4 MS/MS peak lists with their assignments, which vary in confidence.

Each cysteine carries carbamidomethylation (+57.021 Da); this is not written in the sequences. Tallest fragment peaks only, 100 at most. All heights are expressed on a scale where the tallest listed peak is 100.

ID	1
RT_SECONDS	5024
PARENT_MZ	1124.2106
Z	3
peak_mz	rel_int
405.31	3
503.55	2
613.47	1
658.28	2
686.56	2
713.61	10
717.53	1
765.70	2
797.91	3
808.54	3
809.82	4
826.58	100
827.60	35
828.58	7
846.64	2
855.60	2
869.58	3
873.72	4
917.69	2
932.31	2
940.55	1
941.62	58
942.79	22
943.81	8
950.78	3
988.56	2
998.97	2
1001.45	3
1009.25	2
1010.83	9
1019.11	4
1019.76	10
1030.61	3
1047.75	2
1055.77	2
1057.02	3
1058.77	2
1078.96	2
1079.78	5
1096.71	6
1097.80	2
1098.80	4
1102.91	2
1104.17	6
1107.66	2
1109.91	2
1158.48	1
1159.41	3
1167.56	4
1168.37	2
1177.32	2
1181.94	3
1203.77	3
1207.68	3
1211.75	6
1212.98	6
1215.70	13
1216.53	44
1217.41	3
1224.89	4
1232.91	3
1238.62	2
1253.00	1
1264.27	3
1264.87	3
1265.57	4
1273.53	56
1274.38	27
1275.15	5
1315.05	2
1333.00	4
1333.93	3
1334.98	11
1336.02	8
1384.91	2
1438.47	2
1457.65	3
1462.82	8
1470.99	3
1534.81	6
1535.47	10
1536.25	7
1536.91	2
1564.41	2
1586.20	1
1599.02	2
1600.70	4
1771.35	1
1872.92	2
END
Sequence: IGIFSENEEVTDRAYTGREFDDLPLAEQR
Posterior probability: 99%
Formula: C146H224N40O52
Theoretical neutral mass: 3369.6113 Da
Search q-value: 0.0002
Measured neutral mass: 3369.610 Da
Order taken from the database: I1-D12, R13-R18, F20-D21, P24-L25, A26-E27, Q28-R29
Peak assignments: [(503.55, "y4"), (713.61, "y6"), (826.58, "y7"), (827.60, "y7 13C"), (941.62, "y8"), (942.79, "y8 13C"), (1019.11, "y17++"), (1203.77, "y10"), (1215.70, "b21++"), (1264.27, "b22-H2O++"), (1273.53, "b22++"), (1333.00, "y11"), (1333.93, "y11 13C"), (1334.98, "b12"), (1336.02, "b12 13C"), (1534.81, "b27++")]

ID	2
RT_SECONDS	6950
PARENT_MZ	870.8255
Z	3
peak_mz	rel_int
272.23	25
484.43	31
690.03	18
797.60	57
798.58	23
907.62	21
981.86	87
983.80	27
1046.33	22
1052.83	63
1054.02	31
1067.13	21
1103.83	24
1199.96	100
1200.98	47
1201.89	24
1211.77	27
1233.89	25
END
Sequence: IAEAVKKLDQDTVFALANYILFK
Posterior probability: 90%
Formula: C123H196N28O34
Theoretical neutral mass: 2609.4469 Da
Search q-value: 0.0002
Measured neutral mass: 2609.455 Da
Order taken from the database: I1-V5, K6-D11, T12-V13, L16-A17, N18-Y19, I20-K23
Peak assignments: [(484.43, "b5"), (797.60, "y6"), (798.58, "y6 13C"), (907.62, "b17++"), (981.86, "y8"), (1046.33, "b19++"), (1052.83, "y9"), (1054.02, "y9 13C"), (1199.96, "y10"), (1200.98, "y10 13C"), (1211.77, "b11")]

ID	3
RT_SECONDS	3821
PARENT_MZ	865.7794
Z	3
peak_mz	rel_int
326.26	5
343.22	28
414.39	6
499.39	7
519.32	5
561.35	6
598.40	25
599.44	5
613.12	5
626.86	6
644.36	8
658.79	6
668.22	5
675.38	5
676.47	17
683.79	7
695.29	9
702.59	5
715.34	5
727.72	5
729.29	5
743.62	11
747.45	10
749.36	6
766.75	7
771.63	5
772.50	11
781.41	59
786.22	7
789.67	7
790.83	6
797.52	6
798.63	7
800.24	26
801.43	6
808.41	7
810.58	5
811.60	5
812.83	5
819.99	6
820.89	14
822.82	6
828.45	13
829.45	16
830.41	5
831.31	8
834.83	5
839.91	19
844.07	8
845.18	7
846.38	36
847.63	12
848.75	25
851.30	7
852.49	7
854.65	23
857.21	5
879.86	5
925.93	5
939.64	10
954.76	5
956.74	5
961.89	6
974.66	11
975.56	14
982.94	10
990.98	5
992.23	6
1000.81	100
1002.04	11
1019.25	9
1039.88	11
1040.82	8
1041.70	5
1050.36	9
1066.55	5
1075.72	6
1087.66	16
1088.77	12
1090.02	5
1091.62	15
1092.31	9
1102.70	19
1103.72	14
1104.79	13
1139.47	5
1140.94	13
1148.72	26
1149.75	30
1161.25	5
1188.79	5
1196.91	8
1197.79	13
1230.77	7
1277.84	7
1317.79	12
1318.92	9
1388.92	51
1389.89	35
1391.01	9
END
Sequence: IWDTTQKEHLLKYEYQPFAGK
Posterior probability: 90%
Formula: C122H179N29O34
Theoretical neutral mass: 2594.3169 Da
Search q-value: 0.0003
Measured neutral mass: 2594.316 Da
Order taken from the database: I1-W2, D3-E8, Y15-Q16, A19-K21
Peak assignments: [(519.32, "y5"), (626.86, "b10++"), (747.45, "b12++"), (797.52, "y13++"), (810.58, "y7"), (939.64, "y8"), (1087.66, "b17++"), (1102.70, "y9"), (1103.72, "y9 13C"), (1139.47, "b9"), (1148.72, "y19++"), (1161.25, "b18++"), (1230.77, "y10")]

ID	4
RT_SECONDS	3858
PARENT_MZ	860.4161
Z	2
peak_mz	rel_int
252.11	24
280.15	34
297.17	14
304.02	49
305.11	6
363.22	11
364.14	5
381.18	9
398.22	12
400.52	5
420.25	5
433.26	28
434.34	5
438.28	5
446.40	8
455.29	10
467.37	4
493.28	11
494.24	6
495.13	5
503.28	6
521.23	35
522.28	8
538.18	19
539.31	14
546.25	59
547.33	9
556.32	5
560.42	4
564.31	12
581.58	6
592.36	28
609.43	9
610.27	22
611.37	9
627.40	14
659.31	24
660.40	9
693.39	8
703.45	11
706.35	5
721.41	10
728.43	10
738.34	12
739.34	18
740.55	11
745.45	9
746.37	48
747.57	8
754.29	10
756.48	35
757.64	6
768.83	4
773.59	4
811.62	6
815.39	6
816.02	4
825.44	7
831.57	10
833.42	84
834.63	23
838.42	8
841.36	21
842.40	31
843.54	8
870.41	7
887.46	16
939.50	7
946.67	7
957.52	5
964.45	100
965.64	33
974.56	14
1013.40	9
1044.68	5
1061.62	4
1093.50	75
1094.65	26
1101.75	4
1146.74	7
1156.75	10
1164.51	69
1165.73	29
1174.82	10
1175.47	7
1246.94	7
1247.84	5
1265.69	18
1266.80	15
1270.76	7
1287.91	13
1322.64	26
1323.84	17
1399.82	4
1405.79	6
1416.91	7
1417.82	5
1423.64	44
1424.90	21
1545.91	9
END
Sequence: unidentified
Measured neutral mass: 1718.818 Da

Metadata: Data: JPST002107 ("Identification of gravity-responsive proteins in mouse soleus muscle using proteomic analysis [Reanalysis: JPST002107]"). In terms of species, the sample is from Mus musculus. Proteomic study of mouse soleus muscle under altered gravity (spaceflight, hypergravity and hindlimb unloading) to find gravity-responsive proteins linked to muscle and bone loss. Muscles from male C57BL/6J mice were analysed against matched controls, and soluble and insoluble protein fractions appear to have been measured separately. Soleus muscle proteins, apparently split into soluble and insoluble fractions, tryptic digestion, LC-MS/MS data-dependent acquisition on LTQ Orbitrap Elite; Mascot search against UniProt, 1% FDR; label-free quantification in Progenesis. Digestion of the proteins employed trypsin. Spectra were recorded on LTQ Orbitrap Elite using CID fragmentation. Low-resolution MS/MS; allow 0.5 m/z on fragment masses.